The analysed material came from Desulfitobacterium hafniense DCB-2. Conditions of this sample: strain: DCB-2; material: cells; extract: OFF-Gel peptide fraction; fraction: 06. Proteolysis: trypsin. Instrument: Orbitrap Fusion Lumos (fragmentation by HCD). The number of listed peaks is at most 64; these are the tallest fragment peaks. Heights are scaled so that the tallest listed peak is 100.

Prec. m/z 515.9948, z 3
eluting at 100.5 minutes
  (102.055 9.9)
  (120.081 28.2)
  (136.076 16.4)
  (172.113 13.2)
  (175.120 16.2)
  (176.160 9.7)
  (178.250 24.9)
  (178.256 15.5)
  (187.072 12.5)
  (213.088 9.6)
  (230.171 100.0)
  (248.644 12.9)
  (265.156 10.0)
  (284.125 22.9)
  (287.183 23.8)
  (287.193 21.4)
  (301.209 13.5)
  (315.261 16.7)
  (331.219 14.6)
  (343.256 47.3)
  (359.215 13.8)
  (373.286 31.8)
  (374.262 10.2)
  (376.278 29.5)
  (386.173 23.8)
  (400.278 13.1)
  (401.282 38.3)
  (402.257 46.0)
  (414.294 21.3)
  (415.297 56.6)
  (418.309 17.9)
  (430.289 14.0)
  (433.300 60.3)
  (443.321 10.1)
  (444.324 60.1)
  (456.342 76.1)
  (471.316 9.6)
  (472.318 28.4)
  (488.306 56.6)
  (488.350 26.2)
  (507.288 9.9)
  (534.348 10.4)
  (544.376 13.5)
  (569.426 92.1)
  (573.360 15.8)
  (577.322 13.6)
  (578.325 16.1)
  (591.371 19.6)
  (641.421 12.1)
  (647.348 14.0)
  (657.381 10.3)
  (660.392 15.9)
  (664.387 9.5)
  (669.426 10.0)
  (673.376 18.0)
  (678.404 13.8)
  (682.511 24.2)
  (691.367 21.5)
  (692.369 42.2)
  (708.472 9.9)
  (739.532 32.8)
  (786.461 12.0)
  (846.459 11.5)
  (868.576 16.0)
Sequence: (tmt)-ILLIGESGTGK(tmt)
Confidence in the match: uncertain, 45%
Other possibilities: (tmt)-ILILGESGTGK(tmt) - uncertain, 45%; (tmt)-ILLLGESGTGK(tmt) - outside chance, 5%; (tmt)-LLLLGESGTGK(tmt) - outside chance, 5%
The I/L forms fit the peaks equally well.
Observed mass: 1544.963 Da
Explained peaks, taking the likeliest candidate: 102.055 [Imm-E], 230.171 [whole tag], 287.183 [y4-H2O^2+], 315.261 [a1], 343.256 [b1], 376.278 [y1], 433.300 [y2], 456.342 [b2], 534.348 [y3], 569.426 [b3], 573.360 [y4-H2O], 591.371 [y4], 660.392 [y5-H2O], 678.404 [y5], 682.511 [b4], 739.532 [b5], 846.459 [y7-H2O], 868.576 [b6]